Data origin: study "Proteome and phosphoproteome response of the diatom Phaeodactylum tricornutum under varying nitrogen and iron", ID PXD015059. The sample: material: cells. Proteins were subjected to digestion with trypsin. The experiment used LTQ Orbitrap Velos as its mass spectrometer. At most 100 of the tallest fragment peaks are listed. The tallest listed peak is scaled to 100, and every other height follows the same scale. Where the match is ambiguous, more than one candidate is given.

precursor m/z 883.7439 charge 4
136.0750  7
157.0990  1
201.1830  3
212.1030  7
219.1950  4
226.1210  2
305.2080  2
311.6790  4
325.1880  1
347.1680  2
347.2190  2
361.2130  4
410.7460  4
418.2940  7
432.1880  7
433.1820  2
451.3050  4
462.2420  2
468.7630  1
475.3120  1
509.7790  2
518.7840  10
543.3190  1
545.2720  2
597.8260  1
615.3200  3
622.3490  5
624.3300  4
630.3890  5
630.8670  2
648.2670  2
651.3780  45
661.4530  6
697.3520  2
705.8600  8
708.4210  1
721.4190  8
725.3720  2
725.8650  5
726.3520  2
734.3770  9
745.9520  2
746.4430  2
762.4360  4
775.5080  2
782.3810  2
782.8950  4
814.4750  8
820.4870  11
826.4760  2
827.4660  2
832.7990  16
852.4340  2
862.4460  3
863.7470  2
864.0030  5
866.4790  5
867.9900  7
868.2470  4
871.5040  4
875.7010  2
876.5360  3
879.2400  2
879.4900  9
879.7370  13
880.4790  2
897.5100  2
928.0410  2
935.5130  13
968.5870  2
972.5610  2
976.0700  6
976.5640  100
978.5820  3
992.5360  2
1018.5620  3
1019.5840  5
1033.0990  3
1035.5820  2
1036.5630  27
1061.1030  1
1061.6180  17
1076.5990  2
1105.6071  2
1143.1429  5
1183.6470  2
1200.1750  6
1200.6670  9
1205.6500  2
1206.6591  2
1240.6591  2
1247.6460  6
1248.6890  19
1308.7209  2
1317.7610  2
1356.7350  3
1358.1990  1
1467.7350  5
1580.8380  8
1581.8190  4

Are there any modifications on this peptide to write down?
Yes, the peptide bears an iTRAQ 8-plex tag on the N-terminus, oxidation on M3 and an iTRAQ 8-plex tag on K19.

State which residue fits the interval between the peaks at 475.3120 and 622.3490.
Delta = 147.0370; match: methionine (M) with oxidation (residue mass 147.0354).

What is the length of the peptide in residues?
27 amino acid residues.

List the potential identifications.
1. (itraq8)-LGM(ox)VVDTPNYGIPQVHAIK(itraq8)EDSVLVGR [confident]

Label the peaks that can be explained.
136.0750 imm(Y) | 212.1030 PN internal | 325.1880 PQV internal | 418.2940 b1 | 432.1880 PNYG internal | 462.2420 PQVH internal | 475.3120 b2 | 543.3190 y12^3 | 545.2720 PNYGI internal | 622.3490 b3 | 630.3890 y6 | 651.3780 y15^3 | 721.4190 b4 | 745.9520 y11^2 | 762.4360 y18^3 | 814.4750 y12^2 | 820.4870 b5 | 832.7990 y20^3 | 864.0030 y13^2 | 866.4790 y21^3 | 879.2400 p-H2O^4 | 879.4900 p-NH3^4 | 879.7370 p-NH3^4 M+1 | 928.0410 y14^2 | 935.5130 b6 | 972.5610 b7-CH4SO | 976.5640 y15^2 | 1018.5620 b7-H2O | 1033.0990 y16^2 | 1036.5630 b7 | 1061.6180 y17^2 | 1143.1429 y18^2 | 1200.1750 y19^2 | 1200.6670 y19^2 M+1 | 1247.6460 b9 | 1248.6890 y20^2 | 1356.7350 y22^2 | 1467.7350 b11 | 1580.8380 b12

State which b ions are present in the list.
b1, b2, b3, b4, b5, b6, b7, b9, b11 and b12.

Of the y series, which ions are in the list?
y6, y11, y12, y13, y14, y15, y16, y17, y18, y19, y20, y21 and y22.

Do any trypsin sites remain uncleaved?
Number missed: 1, directly after K19.

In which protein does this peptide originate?
PDZ domain-containing protein (PHATRDRAFT_42501, B7FRI1), residues 676 to 702.